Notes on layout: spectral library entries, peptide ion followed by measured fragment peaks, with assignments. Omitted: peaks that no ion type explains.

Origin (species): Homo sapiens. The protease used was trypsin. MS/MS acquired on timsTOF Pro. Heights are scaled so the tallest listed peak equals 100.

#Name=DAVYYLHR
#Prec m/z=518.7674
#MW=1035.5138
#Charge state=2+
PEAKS
(286.139 : 8.6) [b3]
(295.155 : 5.0) [y2-NH3]
(312.179 : 7.6) [y2]
(376.202 : 1.5) [y5^2]
(408.236 : 6.5) [y3-NH3]
(414.215 : 3.1) [int(YLH)]
(425.264 : 24.0) [y3]
(425.731 : 3.2) [y6^2]
(449.207 : 2.5) [b4]
(570.315 : 1.7) [y4-H2O]
(571.301 : 7.5) [y4-NH3]
(577.275 : 2.6) [int(YYLH)]
(588.326 : 64.6) [y4]
(734.368 : 9.1) [y5-NH3]
(751.388 : 100.0) [y5]
(833.435 : 1.5) [y6-NH3]
(850.462 : 20.9) [y6]
Estimated confidence: 0.99

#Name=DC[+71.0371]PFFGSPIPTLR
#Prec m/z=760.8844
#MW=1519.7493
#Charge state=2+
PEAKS
(245.130 : 3.2) [int(PF)]
(262.087 : 13.4) [a2]
(290.082 : 13.0) [b2]
(387.132 : 8.0) [b3]
(392.197 : 12.4) [int(PFF)]
(449.221 : 4.3) [int(PFFG)]
(469.277 : 9.5) [y4-NH3]
(486.303 : 44.6) [y4]
(506.205 : 8.1) [a4]
(516.194 : 3.3) [b4-H2O]
(534.203 : 19.7) [b4]
(536.253 : 18.9) [int(PFFGS)]
(599.391 : 3.9) [y5]
(607.341 : 5.0) [y11-H2O^2]
(616.345 : 77.5) [y11^2]
(653.278 : 11.7) [a5]
(681.269 : 16.3) [b5]
(696.439 : 66.6) [y6]
(703.367 : 5.6) [y12^2]
(738.297 : 5.3) [b6]
(783.472 : 31.3) [y7]
(825.325 : 12.0) [b7]
(840.493 : 100.0) [y8]
(969.554 : 3.3) [y9-H2O]
(987.559 : 67.7) [y9]
(1035.452 : 4.1) [b9]
(1134.630 : 12.1) [y10]
(1231.679 : 33.5) [y11]
Estimated confidence: 0.99

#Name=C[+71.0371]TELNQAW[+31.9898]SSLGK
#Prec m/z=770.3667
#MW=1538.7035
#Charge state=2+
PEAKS
(276.102 : 18.1) [b2]
(387.134 : 34.1) [b3-H2O]
(405.147 : 61.9) [b3]
(491.285 : 23.5) [y5]
(604.278 : 20.7) [a5]
(632.270 : 19.9) [b5]
(709.353 : 41.9) [y6]
(761.362 : 34.4) [parent-H2O^2]
(761.854 : 16.8) [parent-NH3^2]
(762.384 : 22.8) [y7-H2O]
(780.389 : 59.0) [y7]
(908.449 : 39.5) [y8]
(1022.491 : 100.0) [y9]
(1135.569 : 46.0) [y10]
(1264.620 : 24.0) [y11]
Estimated confidence: 0.90

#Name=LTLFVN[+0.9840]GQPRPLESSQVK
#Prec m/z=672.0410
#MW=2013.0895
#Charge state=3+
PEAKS
(261.163 : 10.3) [int(LF)]
(310.210 : 14.1) [b3-H2O]
(362.208 : 16.1) [int(TLF)]
(522.295 : 7.8) [y9^2]
(564.320 : 5.9) [b10^2]
(570.818 : 9.1) [y10^2]
(600.659 : 12.7) [y16^3]
(663.366 : 32.9) [y12^2]
(663.867 : 34.5) [y12^2+i]
(720.879 : 99.7) [y13^2]
(770.411 : 100.0) [y14^2]
(811.933 : 7.2) [b15-H2O^2]
(843.946 : 68.1) [y15^2]
(900.481 : 74.8) [y16^2]
(951.016 : 7.5) [y17^2]
Estimated confidence: 0.95

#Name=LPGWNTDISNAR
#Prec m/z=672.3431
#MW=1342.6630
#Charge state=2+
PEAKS
(341.162 : 8.3) [int(PGW)]
(426.251 : 17.7) [a4]
(430.204 : 5.2) [y4-NH3]
(437.214 : 5.3) [y8-NH3^2]
(447.237 : 6.0) [y4]
(454.250 : 9.6) [b4]
(455.204 : 15.9) [int(PGWN)]
(558.761 : 9.0) [y10-NH3^2]
(560.311 : 36.5) [y5]
(606.797 : 8.5) [y11-H2O^2]
(607.285 : 20.0) [y11-NH3^2]
(615.799 : 100.0) [y11^2]
(663.837 : 10.4) [parent-NH3^2]
(675.341 : 50.0) [y6]
(776.387 : 46.3) [y7]
(872.413 : 6.3) [y8-H2O]
(890.433 : 63.5) [y8]
(1076.503 : 11.5) [y9]
(1133.529 : 58.7) [y10]
(1230.585 : 5.1) [y11]
Estimated confidence: 0.99

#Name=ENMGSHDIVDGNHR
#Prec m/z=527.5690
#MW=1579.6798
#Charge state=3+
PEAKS
(253.094 : 7.8) [int(HD)]
(340.128 : 6.6) [int(SHD)]
(357.122 : 6.5) [b3-H2O]
(397.148 : 12.1) [int(GSHD)]
(466.213 : 6.4) [y4-NH3]
(483.242 : 45.5) [y4]
(531.761 : 15.8) [y9^2]
(581.243 : 5.0) [y5-NH3]
(598.269 : 100.0) [y5]
(603.785 : 20.4) [y11^2]
(669.307 : 32.3) [y12^2]
(697.339 : 37.7) [y6]
(753.262 : 34.6) [b7-H2O]
(771.268 : 6.1) [b7]
(810.422 : 24.2) [y7]
(866.343 : 12.1) [b8-H2O]
(925.447 : 32.2) [y8]
Estimated confidence: 0.99